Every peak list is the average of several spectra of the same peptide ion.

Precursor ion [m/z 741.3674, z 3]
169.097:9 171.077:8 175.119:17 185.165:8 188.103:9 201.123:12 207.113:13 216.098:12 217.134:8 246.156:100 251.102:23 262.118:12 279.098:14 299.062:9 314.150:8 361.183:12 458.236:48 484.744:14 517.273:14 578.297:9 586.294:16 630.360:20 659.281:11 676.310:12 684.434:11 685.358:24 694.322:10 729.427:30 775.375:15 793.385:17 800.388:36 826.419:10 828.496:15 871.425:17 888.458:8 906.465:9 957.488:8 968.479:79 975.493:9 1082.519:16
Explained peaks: {"y1 +R": 175.119, "y2 +A": 246.156, "y3 +N[Deamidated]": 361.183, "y4 +P": 458.236, "y5 +Q": 586.294, "y6 +V": 685.358, "y7 +D": 800.388, "y8 +A": 871.425, "y9 +P": 968.479, "y9++": 484.744, "y10 +N": 1082.519, "b2 +QS": 216.098, "b6": 694.322, "b7 +V": 793.385, "b8 +L": 906.465, "b6-H2O": 676.310, "b7-H2O": 775.375, "b8-H2O": 888.458, "b9-H2O": 975.493, "a2": 188.103, "internal-PA": 169.097, "internal-LS": 201.123, "internal-FN": 262.118, "internal-PFSFV": 578.297}
Best hit: QSPFSFVLSFNPADVQPN[Deamidated]AR [99%]
Molecular formula: C101H148N26O31 | Calculated mass: 2221.0804 Da | Intensity explained: 71% | Bond coverage: 14 of 19 | Source protein: Uncharacterized lipoprotein YbaY (ybaY, P77717) | Species: Escherichia coli | Order not fixed by the main ion series: Q1-S2, P3-F6, S9-F10

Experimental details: Organism: Escherichia coli. Dissociation method: HCD.